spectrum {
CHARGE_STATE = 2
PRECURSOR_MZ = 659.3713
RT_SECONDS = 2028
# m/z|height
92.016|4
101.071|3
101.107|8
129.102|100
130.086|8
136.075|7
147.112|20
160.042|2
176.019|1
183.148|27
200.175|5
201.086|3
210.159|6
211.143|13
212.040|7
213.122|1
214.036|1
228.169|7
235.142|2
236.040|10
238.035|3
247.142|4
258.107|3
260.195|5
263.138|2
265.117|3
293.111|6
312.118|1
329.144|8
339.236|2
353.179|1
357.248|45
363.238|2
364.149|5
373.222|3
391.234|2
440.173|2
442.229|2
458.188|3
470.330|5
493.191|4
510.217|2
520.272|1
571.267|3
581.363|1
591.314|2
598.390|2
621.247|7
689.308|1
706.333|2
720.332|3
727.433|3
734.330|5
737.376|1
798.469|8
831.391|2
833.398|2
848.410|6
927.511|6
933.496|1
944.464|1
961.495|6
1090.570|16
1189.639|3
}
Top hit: KVYEAEQIPIK
Confidence in the match: 99%
Mods: none | Intensity explained: 79% | Backbone bonds with an ion: 10 of 10 | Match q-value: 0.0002 | Protein match: fructose-bisphosphate aldolase (fbaB, A0A0K2GFX6) | Position in protein: 219-229 | Organism: Nitrospira moscoviensis | Precursor neutral mass: 1316.728 Da
Annotation:
immonium Q 101.071
a1 101.107
y1-H2O 129.102
y1-NH3 130.086
immonium Y 136.075
y1 147.112
a2 200.175
int. EA 201.086
b2-H2O 210.159
b2-NH3 211.143
b2 228.169
int. VY-CO 235.142
int. EQ 258.107
y2 260.195
int. VY 263.138
int. YE-CO 265.117
int. YE 293.111
int. AEQ 329.144
y3-H2O 339.236
y3 357.248
a3 363.238
int. YEA 364.149
b3-H2O 373.222
b3 391.234
int. AEQI 442.229
int. EAEQ 458.188
y4 470.330
int. YEAE 493.191
b4 520.272
y5-NH3 581.363
b5 591.314
y5 598.390
y6 727.433
y7 798.469
b7-NH3 831.391
b7 848.410
y8 927.511
a8 933.496
b8-NH3 944.464
b8 961.495
y9 1090.570
y10 1189.639

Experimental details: The biological source of the sample is Nitrospira moscoviensis. Conditions of this sample: run type: fraction series; strain: M-1; genome: NZ_CP011801.1; material: cells; medium: NOB mineral salts medium with nitrite; setting: membrane bioreactor, steady state; extract: soluble protein fraction, high pH reversed-phase fractionated; fraction: high pH fraction 3. Peptides were generated by digestion with trypsin. These spectra were measured on Q Exactive.